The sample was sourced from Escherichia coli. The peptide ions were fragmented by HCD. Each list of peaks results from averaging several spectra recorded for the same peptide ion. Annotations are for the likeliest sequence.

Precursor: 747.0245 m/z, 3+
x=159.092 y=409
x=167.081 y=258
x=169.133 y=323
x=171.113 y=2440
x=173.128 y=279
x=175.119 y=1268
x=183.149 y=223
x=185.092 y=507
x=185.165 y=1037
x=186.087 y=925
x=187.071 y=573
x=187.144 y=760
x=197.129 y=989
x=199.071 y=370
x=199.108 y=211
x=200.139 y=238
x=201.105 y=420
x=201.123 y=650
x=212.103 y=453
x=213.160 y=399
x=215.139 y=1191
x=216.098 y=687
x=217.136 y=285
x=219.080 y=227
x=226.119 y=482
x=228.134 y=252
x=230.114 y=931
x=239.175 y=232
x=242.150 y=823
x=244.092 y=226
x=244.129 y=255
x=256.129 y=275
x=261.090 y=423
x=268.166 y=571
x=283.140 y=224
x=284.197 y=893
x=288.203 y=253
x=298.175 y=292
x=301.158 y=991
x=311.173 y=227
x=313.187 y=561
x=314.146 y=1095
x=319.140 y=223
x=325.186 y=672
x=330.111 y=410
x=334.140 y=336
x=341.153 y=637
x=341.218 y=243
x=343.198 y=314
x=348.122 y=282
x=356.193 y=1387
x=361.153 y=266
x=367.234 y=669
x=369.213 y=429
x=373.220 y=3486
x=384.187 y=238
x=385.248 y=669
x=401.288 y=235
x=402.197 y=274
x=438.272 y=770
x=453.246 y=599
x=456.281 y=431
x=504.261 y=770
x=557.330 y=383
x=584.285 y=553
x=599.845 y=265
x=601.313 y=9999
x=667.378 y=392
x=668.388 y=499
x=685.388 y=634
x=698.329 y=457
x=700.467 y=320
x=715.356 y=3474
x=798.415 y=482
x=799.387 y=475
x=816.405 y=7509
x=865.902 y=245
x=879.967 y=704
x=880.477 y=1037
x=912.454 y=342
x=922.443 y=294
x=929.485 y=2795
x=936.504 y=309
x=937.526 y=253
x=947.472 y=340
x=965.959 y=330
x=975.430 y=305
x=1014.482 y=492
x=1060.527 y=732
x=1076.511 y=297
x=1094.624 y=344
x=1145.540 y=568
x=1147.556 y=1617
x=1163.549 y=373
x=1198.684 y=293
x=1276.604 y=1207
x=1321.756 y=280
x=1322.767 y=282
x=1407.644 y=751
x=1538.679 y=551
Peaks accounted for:
175.119: y1+ +R
373.220: y3+ +PT
504.261: y4+ +M
601.313: y5+ +P
301.158: y5++
715.356: y6+ +N
816.405: y7+ +T
929.485: y8+ +I
1060.527: y9+ +M
1147.556: y10+ +S
1276.604: y11+ +E
1407.644: y12+ +M
171.113: b2+ +AV
284.197: b3+ +I
385.248: b4+ +T
456.281: b5+ +A
557.330: b6+ +T
685.388: b7+ +Q
356.193: y3-NH3+
584.285: y5-NH3+
698.329: y6-NH3+
912.454: y8-NH3+
367.234: b4-H2O+
438.272: b5-H2O+
667.378: b7-H2O+
185.165: internal-VI-CO
187.144: internal-IT-CO
197.129: internal-IT-H2O
199.108: internal-PT
212.103: internal-NP
213.160: internal-VI
215.139: internal-IT
216.098: internal-TN
219.080: internal-SM
230.114: internal-TQ
261.090: internal-ME
330.111: internal-MES-H2O
348.122: internal-MES
402.197: internal-TATQ
Best hit: AVITATQM[Oxidation]MESMITNPMPTR
ID confidence: 80%
Also possible: AVITATQMM[Oxidation]ESMITNPMPTR - 15%
Too few site-determining ions to place the modification firmly.